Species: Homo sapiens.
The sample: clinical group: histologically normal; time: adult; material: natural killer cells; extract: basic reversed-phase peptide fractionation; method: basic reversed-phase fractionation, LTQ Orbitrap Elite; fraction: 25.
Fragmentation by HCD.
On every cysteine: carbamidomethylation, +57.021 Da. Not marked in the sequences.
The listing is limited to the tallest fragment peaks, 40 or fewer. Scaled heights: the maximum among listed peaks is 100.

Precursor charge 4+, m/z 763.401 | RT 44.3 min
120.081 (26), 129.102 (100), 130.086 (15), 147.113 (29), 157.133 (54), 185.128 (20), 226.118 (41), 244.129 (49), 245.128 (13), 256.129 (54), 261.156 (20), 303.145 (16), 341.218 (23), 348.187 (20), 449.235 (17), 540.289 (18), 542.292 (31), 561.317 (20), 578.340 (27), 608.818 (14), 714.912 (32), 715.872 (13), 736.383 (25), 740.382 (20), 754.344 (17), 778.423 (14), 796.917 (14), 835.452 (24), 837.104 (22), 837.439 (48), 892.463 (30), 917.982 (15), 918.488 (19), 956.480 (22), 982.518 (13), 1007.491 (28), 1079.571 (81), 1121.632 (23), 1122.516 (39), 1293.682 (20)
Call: ALDKNPETRPSAAQLLEHPFVSSITSNK
Certainty: 90%
Lower-ranked matches: n/a
Share of listed intensity explained: 68%
Bonds covered: 13 of 27
From protein: Serine/threonine-protein kinase 10 (STK10, O94804)
Species: Homo sapiens
Observed mass: 3049.575 Da
Ion assignments: 120.08 [imm(F)]; 129.10 [y1-H2O]; 130.09 [y1-NH3]; 147.11 [y1]; 157.13 [a2]; 185.13 [b2]; 244.13 [y2-NH3]; 245.13 [internal PF]; 256.13 [internal PSA]; 261.16 [y2]; 348.19 [y3]; 449.24 [y4]; 540.29 [y10++]; 542.29 [b5]; 608.82 [y11++]; 736.38 [y7]; 740.38 [b14++]; 796.92 [b15++]; 835.45 [y8]; 837.10 [y23+++]; 837.44 [y23+++ isotope]; 917.98 [b17++]; 918.49 [b17++ isotope]; 982.52 [y9]; 1079.57 [y10]